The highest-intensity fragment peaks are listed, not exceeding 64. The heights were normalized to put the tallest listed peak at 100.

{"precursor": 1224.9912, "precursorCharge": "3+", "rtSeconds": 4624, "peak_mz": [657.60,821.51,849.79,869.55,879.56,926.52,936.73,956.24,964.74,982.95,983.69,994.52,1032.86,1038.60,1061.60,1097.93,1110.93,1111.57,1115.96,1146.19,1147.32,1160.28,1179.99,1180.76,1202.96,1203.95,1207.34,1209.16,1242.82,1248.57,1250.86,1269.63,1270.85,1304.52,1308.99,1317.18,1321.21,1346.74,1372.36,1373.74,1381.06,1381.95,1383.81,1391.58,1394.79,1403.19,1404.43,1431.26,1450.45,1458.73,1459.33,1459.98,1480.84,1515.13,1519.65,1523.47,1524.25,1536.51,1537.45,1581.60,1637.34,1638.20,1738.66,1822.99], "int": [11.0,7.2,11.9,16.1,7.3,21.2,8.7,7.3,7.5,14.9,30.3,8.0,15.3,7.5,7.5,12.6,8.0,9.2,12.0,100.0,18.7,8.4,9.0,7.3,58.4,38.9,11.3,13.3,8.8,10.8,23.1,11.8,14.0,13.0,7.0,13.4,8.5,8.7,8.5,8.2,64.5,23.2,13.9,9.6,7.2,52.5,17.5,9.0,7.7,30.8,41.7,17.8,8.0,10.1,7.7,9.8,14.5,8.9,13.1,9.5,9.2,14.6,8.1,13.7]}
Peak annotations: 657.60 -> y7, 869.55 -> y9, 926.52 -> y17++, 964.74 -> y10-H2O, 1032.86 -> y19++, 1202.96 -> y22++, 1207.34 -> b22-H2O++, 1242.82 -> y12, 1269.63 -> b12, 1381.06 -> y25++, 1383.81 -> b13, 1403.19 -> b25++, 1458.73 -> y27++, 1480.84 -> b14, 1523.47 -> y28++, 1537.45 -> b28++, 1637.34 -> y30++
ID: TVAENLEGVENLNPEVIRPIENPYLPN(deam)GGIAVLK
Confidence: leaning

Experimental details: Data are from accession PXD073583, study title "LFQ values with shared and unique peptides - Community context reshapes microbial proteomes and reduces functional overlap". Experimental condition: medium: YCFA medium. Proteolysis: trypsin. Fragment ions were generated by CID. Fragments were measured at unit resolution, so match them within 0.5 m/z.